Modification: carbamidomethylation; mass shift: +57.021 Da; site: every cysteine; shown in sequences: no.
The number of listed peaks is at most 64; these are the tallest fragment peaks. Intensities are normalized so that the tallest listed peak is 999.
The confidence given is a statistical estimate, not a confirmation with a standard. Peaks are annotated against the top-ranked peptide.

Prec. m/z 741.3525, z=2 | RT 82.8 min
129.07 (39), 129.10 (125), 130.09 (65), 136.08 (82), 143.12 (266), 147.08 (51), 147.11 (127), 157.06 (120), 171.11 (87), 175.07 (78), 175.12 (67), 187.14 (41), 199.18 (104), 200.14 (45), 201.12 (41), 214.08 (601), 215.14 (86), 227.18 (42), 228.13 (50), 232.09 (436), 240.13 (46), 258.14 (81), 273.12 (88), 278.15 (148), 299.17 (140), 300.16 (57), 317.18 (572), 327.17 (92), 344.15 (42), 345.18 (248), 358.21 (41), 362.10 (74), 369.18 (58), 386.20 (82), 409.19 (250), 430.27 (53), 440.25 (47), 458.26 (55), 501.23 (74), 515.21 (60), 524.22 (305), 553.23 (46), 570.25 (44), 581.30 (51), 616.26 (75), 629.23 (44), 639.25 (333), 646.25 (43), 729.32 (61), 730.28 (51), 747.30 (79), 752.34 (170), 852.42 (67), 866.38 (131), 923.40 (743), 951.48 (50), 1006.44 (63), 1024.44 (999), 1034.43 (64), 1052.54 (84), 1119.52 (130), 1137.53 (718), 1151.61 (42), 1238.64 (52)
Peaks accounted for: [(129.10, "y1-H2O"), (130.09, "y1-NH3"), (143.12, "internal GI-CO"), (147.08, "a2"), (147.11, "y1"), (157.06, "b2-H2O"), (171.11, "internal GI"), (175.07, "b2"), (187.14, "internal LT-CO"), (199.18, "internal IL-CO"), (200.14, "internal NI-CO"), (214.08, "b3-H2O"), (215.14, "internal LT"), (227.18, "internal IL"), (228.13, "internal NI"), (232.09, "b3"), (240.13, "internal SGI-H2O"), (258.14, "internal SGI"), (273.12, "internal TGN"), (278.15, "y2"), (317.18, "a4"), (327.17, "b4-H2O"), (344.15, "internal IDD"), (345.18, "b4"), (362.10, "internal DDM"), (386.20, "internal LTGN"), (409.19, "y3"), (430.27, "a5"), (440.25, "b5-H2O"), (458.26, "b5"), (524.22, "y4"), (639.25, "y5"), (752.34, "y6"), (866.38, "y7"), (923.40, "y8"), (1006.44, "y9-H2O"), (1024.44, "y9"), (1119.52, "y10-H2O"), (1137.53, "y10")]
Possible identities:
1) SSGILTGNIDDMMK - 99%
Modifications: none
Error: +0.2 ppm
Share of listed intensity explained: 84%
From protein: Peptidase M24 domain-containing protein (g.21673, A0A1B6EZL9)
Residues: 80-93
Measured neutral mass: 1480.690 Da

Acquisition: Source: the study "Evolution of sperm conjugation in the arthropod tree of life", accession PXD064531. Sample details: organism: Cuerna striata; material: spermatostyles (pooled from several males); extract: SDS-PAGE gel slice, in-gel tryptic digest; fraction: gel slice 3. Digest: trypsin. Acquisition instrument: Orbitrap Fusion Lumos.